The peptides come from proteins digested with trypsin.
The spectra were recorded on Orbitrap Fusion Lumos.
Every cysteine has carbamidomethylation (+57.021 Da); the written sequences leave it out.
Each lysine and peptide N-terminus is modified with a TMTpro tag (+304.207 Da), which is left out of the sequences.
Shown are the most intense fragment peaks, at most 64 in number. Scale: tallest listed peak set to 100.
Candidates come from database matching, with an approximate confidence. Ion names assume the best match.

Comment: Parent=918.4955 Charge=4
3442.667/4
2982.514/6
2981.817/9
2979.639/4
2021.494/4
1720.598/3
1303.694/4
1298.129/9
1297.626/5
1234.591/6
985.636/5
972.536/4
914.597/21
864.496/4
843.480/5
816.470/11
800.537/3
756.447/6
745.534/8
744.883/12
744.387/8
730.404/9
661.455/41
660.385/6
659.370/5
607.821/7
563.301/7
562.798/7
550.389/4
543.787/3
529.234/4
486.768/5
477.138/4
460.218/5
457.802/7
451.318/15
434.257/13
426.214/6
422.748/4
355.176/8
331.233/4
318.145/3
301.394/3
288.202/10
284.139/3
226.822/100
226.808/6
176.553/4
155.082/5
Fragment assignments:
451.318,y1 +K
661.455,y3 +PL
331.233,y3^2
914.597,y6 +PGV
457.802,y6^2
985.636,y7 +A
434.257,b1 +E
659.370,b4 +PGA
730.404,b5 +A
843.480,b6 +L
972.536,b7 +E
318.145,internal-PGY
355.176,internal-APW
426.214,internal-AAPW
460.218,internal-PGYAA
Likeliest peptide: EPGAALETSAANAGQISPGYAAPWAAPGVPLK
Probability correct: 90%
Chemical formula: C154[13C]14H262N38[15N]4O49
Precursor error: -3.3 ppm
Backbone bonds with an ion: 9 of 31
Precursor neutral mass: 3669.953 Da
Order taken from the database: P2-A4, T8-A25, P27-V29, P30-L31